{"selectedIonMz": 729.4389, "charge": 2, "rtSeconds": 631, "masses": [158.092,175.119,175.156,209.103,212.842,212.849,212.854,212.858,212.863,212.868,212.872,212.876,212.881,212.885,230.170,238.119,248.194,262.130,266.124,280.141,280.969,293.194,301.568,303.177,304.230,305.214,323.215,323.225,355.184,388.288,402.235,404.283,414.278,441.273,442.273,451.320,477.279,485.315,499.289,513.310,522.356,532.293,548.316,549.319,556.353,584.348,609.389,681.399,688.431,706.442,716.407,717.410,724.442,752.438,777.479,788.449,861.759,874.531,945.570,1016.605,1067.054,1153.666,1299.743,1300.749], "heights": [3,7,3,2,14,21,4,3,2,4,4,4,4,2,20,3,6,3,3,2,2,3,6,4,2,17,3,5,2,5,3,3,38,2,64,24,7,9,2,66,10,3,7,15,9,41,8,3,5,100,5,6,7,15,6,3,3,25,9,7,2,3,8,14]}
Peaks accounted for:
- y1 +K[+304.2071], 451.32
- y2 +A, 522.36
- y3 +S, 609.39
- y4 +P, 706.44
- y5 +A, 777.48
- y6 +P, 874.53
- y7 +A, 945.57
- y8 +A, 1016.61
- b1 +[+304.2071]-H, 442.27
- b2 +A, 513.31
- b3 +A, 584.35
- b4 +P, 681.40
- b5 +A, 752.44
- y4-18, 688.43
- a1, 414.28
- a2, 485.32
- a3, 556.35
- a5, 724.44
- whole tag, 305.21
Ranking: {"[+304.2071]-HAAPAPSAK[+304.2071]": "99%"}
Modifications: a TMTpro tag on the N-terminus and a TMTpro tag on K9 | Formula: C53[13C]14H110N14[15N]4O17 | Calculated mass: 1456.8647 Da | Error: -1.0 ppm | Cleavages seen: 8 of 8 | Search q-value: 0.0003 | Species: Rattus norvegicus

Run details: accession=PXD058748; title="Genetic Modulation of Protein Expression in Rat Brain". The origin of the sample is Rattus norvegicus. The protease used was trypsin. The fragmentation method was HCD, and the measurements were made on Orbitrap Fusion.